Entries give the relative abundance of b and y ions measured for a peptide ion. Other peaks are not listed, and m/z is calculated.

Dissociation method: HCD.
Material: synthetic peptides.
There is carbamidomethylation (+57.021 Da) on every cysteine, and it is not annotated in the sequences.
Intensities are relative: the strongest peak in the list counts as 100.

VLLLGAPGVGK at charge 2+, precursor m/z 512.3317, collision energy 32
147.113|1 "y1"
204.134|8 "y2"
213.160|100 "b2"
229.142|1 "y5^2+"
264.661|1 "y6^2+"
303.203|3 "y3"
326.244|34 "b3"
349.713|3 "y8^2+"
360.224|2 "y4"
406.255|1 "y9^2+"
439.328|1 "b4"
457.277|85 "y5"
462.797|1 "y10^2+"
528.314|9 "y6"
585.336|75 "y7"
698.420|47 "y8"
721.461|1 "b8"
811.504|38 "y9"
924.588|3 "y10"

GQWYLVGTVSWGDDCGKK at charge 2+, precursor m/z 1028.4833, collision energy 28
186.087|10 "b2"
372.167|43 "b3"
535.230|24 "b4"
648.314|38 "b5"
747.382|34 "b6"
761.372|6 "y14^2+"
779.335|26 "y7"
842.904|9 "y15^2+"
905.452|9 "b8"
935.943|11 "y16^2+"
1052.447|47 "y9"
1151.515|11 "y10"
1252.563|21 "y11"
1309.584|100 "y12"
1408.653|50 "y13"
1521.737|20 "y14"

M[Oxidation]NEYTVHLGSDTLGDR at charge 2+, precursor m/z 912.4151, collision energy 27
175.119|21 "y1"
262.086|22 "b2"
347.167|9 "y3"
391.128|28 "b3"
460.251|4 "y4"
535.765|8 "y10^2+"
554.192|11 "b4"
561.299|35 "y5"
585.299|3 "y11^2+"
635.823|6 "y12^2+"
655.239|9 "b5"
676.326|5 "y6"
717.355|16 "y13^2+"
754.308|7 "b6"
763.358|9 "y7"
781.876|8 "y14^2+"
820.380|87 "y8"
838.897|6 "y15^2+"
891.367|28 "b7"
933.464|54 "y9"
1004.451|26 "b8"
1061.472|4 "b9"
1070.522|100 "y10"
1148.504|2 "b10"
1169.591|27 "y11"
1263.531|11 "b11"
1270.639|29 "y12"
1433.702|17 "y13"
1477.663|2 "b13"
1562.745|3 "y14"
1649.711|5 "b15"

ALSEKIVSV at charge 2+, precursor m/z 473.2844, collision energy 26
118.086|21 "y1"
185.128|41 "b2"
205.118|45 "y2"
272.160|4 "b3"
304.187|2 "y3"
371.229|1 "b7^2+"
381.224|3 "y7^2+"
401.203|2 "b4"
414.745|1 "b8^2+"
417.271|1 "y4"
437.766|4 "y8^2+"
529.298|4 "b5"
545.366|8 "y5"
642.382|13 "b6"
674.408|9 "y6"
741.451|24 "b7"
761.440|100 "y7"
828.483|12 "b8"
874.524|2 "y8"

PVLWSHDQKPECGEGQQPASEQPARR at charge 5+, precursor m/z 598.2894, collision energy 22
175.119|1 "y1"
314.188|1 "y5^2+"
337.849|12 "y9^3+"
378.709|1 "y6^2+"
380.535|1 "y10^3+"
422.225|2 "y7^2+"
423.222|1 "y11^3+"
442.229|1 "y12^3+"
457.744|2 "y8^2+"
482.238|2 "b8^2+"
506.270|100 "y9^2+"
546.285|7 "b9^2+"
555.256|5 "b14^3+"
570.299|23 "y10^2+"
574.263|5 "b15^3+"
616.949|5 "b16^3+"
634.329|4 "y11^2+"
659.333|10 "b11^2+"
659.635|10 "b17^3+"
662.839|14 "y12^2+"
727.361|2 "y13^2+"
739.348|10 "b12^2+"
755.871|3 "y14^2+"
767.859|9 "b13^2+"
832.380|21 "b14^2+"
835.887|2 "y15^2+"
860.891|7 "b15^2+"
924.920|7 "b16^2+"
988.950|3 "b17^2+"
1091.563|1 "b9"

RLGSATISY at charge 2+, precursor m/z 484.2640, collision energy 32
182.081|100 "y1"
269.113|79 "y2"
293.669|2 "b6^2+"
327.214|3 "b3"
393.727|6 "b8^2+"
414.246|3 "b4"
485.283|16 "b5"
586.331|94 "b6"
699.415|67 "b7"
786.447|39 "b8"

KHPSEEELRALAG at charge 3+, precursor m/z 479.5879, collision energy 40
147.076|77 "y2"
266.161|100 "b2"
290.148|6 "b5^2+"
487.299|34 "y5"
553.783|19 "b9^2+"
579.289|13 "b5"
589.302|21 "b10^2+"
600.383|63 "y6"
729.425|42 "y7"
858.468|24 "y8"
1074.543|12 "y10"

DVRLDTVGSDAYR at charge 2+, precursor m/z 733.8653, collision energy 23
175.119|4 "y1"
215.103|1 "b2"
338.182|1 "y2"
371.204|2 "b3"
409.219|15 "y3"
484.288|1 "b4"
529.759|1 "b10^2+"
565.278|1 "b11^2+"
599.315|7 "b5"
611.278|1 "y5"
626.818|2 "y11^2+"
646.810|1 "b12^2+"
668.300|2 "y6"
676.352|100 "y12^2+"
700.362|1 "b6"
767.368|1 "y7"
799.431|1 "b7"
868.416|6 "y8"
943.484|1 "b9"
983.443|1 "y9"
1058.511|6 "b10"
1096.527|1 "y10"
1129.548|1 "b11"
1292.612|1 "b12"

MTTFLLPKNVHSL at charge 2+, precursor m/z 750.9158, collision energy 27
110.071|11 "imm(H)"
132.102|1 "y1"
219.134|4 "y2"
233.095|8 "b2"
334.143|5 "b3"
356.193|16 "y3"
397.730|1 "y7^2+"
454.272|2 "y8^2+"
455.261|2 "y4"
481.212|11 "b4"
510.814|3 "y9^2+"
569.304|6 "y5"
584.348|8 "y10^2+"
594.296|18 "b5"
634.872|19 "y11^2+"
641.852|25 "b11^2+"
685.368|26 "b12^2+"
697.399|4 "y6"
707.380|12 "b6"
794.452|100 "y7"
907.536|37 "y8"
1020.620|17 "y9"
1046.570|2 "b9"
1145.639|16 "b10"
1167.688|6 "y10"
1268.736|6 "y11"
1282.698|2 "b11"

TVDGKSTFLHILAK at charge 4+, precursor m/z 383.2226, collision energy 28
147.113|41 "y1"
201.123|31 "b2"
218.150|27 "y2"
291.192|27 "y5^2+"
331.234|30 "y3"
347.734|6 "y6^2+"
386.573|5 "y10^3+"
405.580|39 "y11^3+"
421.268|10 "y7^2+"
438.247|24 "b12^3+"
443.922|100 "y12^3+"
444.318|29 "y4"
471.792|5 "y8^2+"
476.945|27 "y13^3+"
501.267|4 "b5"
515.308|35 "y9^2+"
579.356|8 "y10^2+"
581.377|31 "y5"
607.866|13 "y11^2+"
665.380|23 "y12^2+"
694.461|15 "y6"
841.529|11 "y7"
942.577|5 "y8"
1029.609|7 "y9"

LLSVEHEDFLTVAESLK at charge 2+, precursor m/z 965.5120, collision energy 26
147.113|21 "y1"
227.175|7 "b2"
260.197|10 "y2"
314.207|11 "b3"
347.229|31 "y3"
476.271|11 "y4"
547.309|28 "y5"
679.377|28 "b6"
694.856|58 "y12^2+"
747.425|12 "y7"
759.378|30 "y13^2+"
808.420|31 "b7"
808.912|29 "y14^2+"
852.428|100 "y15^2+"
908.970|10 "y16^2+"
923.447|29 "b8"
1007.577|24 "y9"
1070.515|10 "b9"
1122.604|33 "y10"
1183.599|11 "b10"
1251.647|39 "y11"
1383.715|9 "b12"
1388.706|39 "y12"
1517.748|10 "y13"

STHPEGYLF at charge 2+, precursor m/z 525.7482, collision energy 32
166.086|100 "y1"
279.170|13 "y2"
326.146|28 "b3"
386.667|2 "b7^2+"
423.199|1 "b4"
552.241|6 "b5"
609.263|18 "b6"
772.326|85 "b7"
885.410|30 "b8"

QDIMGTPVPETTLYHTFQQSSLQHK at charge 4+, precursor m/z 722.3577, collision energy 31
147.113|9 "y1"
244.093|9 "b2"
284.172|10 "y2"
357.177|13 "b3"
412.230|4 "y3"
488.217|4 "b4"
602.309|3 "y10^2+"
612.346|5 "y5"
646.286|32 "b6"
670.839|6 "y11^2+"
682.341|79 "y17^3+"
699.378|9 "y6"
743.339|7 "b7"
752.371|11 "y12^2+"
808.913|7 "y13^2+"
827.437|7 "y7"
842.406|14 "b15^2+"
842.408|14 "b8"
859.436|10 "y14^2+"
909.960|27 "y15^2+"
955.496|5 "y8"
974.482|9 "y16^2+"
1023.008|100 "y17^2+"
1072.542|6 "y18^2+"
1102.564|9 "y9"
1121.069|5 "y19^2+"
1203.612|7 "y10"
1340.671|5 "y11"
1503.734|4 "y12"

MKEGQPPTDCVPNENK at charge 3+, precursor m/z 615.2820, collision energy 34
147.113|16 "y1"
260.143|6 "b2"
261.156|18 "y2"
301.151|19 "y5^2+"
336.163|2 "b6^2+"
390.198|8 "y3"
504.241|13 "y4"
574.265|18 "b5"
601.294|100 "y5"
622.276|2 "b11^2+"
635.790|15 "y11^2+"
671.318|7 "b6"
700.362|11 "y6"
869.419|2 "b8"
975.420|8 "y8"
984.445|6 "b9"
1076.468|6 "y9"
1144.476|7 "b10"
1173.521|4 "y10"
1243.545|2 "b11"